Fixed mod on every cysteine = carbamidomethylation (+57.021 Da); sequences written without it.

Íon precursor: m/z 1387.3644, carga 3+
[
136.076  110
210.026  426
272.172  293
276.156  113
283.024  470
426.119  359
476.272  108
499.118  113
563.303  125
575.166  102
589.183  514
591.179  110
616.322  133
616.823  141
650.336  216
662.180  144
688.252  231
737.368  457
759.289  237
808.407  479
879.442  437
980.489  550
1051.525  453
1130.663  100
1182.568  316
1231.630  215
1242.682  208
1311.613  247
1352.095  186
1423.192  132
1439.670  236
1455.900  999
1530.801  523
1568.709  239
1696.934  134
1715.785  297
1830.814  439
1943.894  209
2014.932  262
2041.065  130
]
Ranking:
- [Acetyl]-TAEREIVRDIKEKLCYVALDFEQEMATAASSSSLEK | 0.85
Mods: acetylation on the N-terminus
Chemical formula: C178H291N47O63S2
Error: +6.3 ppm
Matched intensity: 47%
Backbone bonds with an ion: 17 of 35
Explained peaks: y2 = 276.156, y4 = 476.272, y5 = 563.303, y6 = 650.336, y7 = 737.368, y8 = 808.407, y9 = 879.442, y10 = 980.489, y11 = 1051.525, y12 = 1182.568, y13 = 1311.613, y14 = 1439.670, y15 = 1568.709, y16 = 1715.785, y17 = 1830.814, y18 = 1943.894, y19 = 2014.932, imm(Y) = 136.076

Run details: Species of origin: Homo sapiens. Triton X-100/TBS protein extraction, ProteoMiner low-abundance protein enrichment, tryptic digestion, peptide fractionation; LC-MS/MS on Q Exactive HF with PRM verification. The sample: material: kidney tissue; method: LC-MS/MS, Q Exactive HF. Precursors were fragmented using HCD.